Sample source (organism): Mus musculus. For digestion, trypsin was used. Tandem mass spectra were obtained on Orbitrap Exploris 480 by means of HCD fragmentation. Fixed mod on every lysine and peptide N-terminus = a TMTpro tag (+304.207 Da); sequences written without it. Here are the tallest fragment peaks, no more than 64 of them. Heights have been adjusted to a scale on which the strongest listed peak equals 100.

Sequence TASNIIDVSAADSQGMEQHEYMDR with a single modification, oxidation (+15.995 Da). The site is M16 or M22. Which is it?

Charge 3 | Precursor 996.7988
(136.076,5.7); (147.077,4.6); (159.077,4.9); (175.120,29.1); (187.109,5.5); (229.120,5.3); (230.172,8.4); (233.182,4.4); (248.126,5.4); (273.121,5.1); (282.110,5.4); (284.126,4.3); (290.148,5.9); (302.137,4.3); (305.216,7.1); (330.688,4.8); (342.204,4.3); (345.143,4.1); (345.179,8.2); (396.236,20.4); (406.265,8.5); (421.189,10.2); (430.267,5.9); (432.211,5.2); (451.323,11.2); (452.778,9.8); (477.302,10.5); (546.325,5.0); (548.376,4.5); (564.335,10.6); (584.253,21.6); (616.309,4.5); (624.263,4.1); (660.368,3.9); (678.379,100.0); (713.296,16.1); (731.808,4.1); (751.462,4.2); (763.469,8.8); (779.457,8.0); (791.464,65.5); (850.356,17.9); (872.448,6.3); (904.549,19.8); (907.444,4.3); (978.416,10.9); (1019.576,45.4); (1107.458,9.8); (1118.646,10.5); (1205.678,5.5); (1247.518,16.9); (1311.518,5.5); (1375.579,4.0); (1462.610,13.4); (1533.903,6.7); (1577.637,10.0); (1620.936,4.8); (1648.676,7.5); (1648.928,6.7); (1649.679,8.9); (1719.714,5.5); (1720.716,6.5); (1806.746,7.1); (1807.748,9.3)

M16 fits y4 at 584.253, y5 at 713.296 and y6 at 850.356; the alternative, M22, fails to. The site is M16, that is, TASNIIDVSAADSQGM[+15.9949]EQHEYMDR.

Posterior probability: 99%
Peak assignments:
175.120 y1
290.148 y2
421.189 y3
584.253 y4
713.296 y5
850.356 y6
978.416 y7
1107.458 y8
1311.518 y10
406.265 b1
477.302 b2
564.335 b3
678.379 b4
791.464 b5
904.549 b6
1019.576 b7
1118.646 b8
1205.678 b9
273.121 y2-NH3
1247.518 y10-CH4SO
1375.579 y11-CH4SO
1462.610 y12-CH4SO
1577.637 y13-CH4SO
1648.676 y14-CH4SO
1719.714 y15-CH4SO
1806.746 y16-CH4SO
546.325 b3-H2O
660.368 b4-H2O
763.469 a5
159.077 AS internal
187.109 VS internal
229.120 ID internal
284.126 DVS-H2O internal
302.137 DVS internal
342.204 IID internal
345.143 SAAD internal
136.076 imm(Y)
305.216 whole tag
1649.679 y14-CH4SO isotope
1720.716 y15-CH4SO isotope
1807.748 y16-CH4SO isotope